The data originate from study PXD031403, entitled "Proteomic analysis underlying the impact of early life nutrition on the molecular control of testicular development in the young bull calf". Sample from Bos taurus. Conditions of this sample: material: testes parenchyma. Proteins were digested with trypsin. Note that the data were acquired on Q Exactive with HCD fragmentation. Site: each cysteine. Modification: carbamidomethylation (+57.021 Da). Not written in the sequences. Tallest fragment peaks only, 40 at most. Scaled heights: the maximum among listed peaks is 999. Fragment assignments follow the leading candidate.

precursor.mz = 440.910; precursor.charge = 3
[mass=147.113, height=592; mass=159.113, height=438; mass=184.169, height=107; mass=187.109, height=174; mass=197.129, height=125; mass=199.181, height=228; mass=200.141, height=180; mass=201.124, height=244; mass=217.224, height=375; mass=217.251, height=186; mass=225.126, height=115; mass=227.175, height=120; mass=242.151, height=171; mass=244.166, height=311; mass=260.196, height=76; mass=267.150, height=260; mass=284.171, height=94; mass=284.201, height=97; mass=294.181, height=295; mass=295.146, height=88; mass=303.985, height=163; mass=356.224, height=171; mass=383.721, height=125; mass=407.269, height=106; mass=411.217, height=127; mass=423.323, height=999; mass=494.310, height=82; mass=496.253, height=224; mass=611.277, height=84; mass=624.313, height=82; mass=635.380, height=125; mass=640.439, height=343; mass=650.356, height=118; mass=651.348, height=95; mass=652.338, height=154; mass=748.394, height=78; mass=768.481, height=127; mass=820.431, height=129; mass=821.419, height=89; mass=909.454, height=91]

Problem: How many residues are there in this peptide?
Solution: 12 amino acid residues.

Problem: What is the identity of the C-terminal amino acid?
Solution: K = lysine.

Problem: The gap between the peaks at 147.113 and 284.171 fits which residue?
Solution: The gap is 137.058, which matches histidine (H), residue mass 137.059.

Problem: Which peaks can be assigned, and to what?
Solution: 147.113 is y1 +K; 284.171 is y2 +H; 496.253 is y4 +PD; 611.277 is y5 +D; 821.419 is y7 +PL; 411.217 is y7^2; 187.109 is b2 +SV; 267.150 is y2-17; 159.113 is a2

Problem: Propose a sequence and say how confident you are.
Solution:
#1 SVIISPLDPDHK | 0.99